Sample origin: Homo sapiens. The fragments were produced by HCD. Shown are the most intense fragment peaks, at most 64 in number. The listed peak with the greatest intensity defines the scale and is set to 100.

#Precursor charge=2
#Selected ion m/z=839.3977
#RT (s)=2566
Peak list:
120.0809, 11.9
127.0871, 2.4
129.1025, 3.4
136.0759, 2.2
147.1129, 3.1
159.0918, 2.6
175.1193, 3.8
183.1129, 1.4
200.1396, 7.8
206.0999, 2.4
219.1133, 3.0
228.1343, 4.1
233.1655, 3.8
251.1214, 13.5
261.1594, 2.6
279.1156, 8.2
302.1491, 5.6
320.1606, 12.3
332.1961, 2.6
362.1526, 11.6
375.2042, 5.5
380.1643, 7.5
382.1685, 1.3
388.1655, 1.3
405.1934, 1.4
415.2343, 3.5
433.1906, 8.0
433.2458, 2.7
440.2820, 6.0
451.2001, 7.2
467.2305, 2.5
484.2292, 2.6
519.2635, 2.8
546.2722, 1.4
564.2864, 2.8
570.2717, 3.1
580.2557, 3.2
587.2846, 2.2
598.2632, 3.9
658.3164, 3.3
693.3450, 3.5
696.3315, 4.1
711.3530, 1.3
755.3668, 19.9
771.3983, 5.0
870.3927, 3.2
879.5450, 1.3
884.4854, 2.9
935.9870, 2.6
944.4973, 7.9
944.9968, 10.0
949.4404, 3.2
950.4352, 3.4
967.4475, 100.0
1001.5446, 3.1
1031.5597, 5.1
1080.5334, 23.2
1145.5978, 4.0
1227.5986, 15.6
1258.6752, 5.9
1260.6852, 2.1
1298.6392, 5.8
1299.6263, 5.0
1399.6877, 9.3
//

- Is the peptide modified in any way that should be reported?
  None to report.

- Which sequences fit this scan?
  MFTAFLPDSTGSFTR
Certainty: near certain, 99%

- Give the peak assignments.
  175.1193 y1, 755.3668 y7, 870.3927 y8, 967.4475 y9, 484.2292 y9++, 1080.5334 y10, 1227.5986 y11, 1298.6392 y12, 1399.6877 y13, 279.1156 b2, 380.1643 b3, 451.2001 b4, 598.2632 b5, 711.3530 b6, 949.4404 y9-H2O, 362.1526 b3-H2O, 433.1906 b4-H2O, 580.2557 b5-H2O, 693.3450 b6-H2O, 251.1214 a2, 570.2717 a5, 219.1133 internal-AF, 233.1655 internal-FL-CO, 261.1594 internal-FL, 302.1491 internal-FTA-H2O, 320.1606 internal-FTA, 332.1961 internal-AFL, 433.2458 internal-TAFL, 467.2305 internal-FTAF, 120.0809 Imm-F, 950.4352 y9-H2O M+1

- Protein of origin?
  Nuclear factor NF-kappa-B p105 subunit (NFKB1, P19838), residues 215 to 229.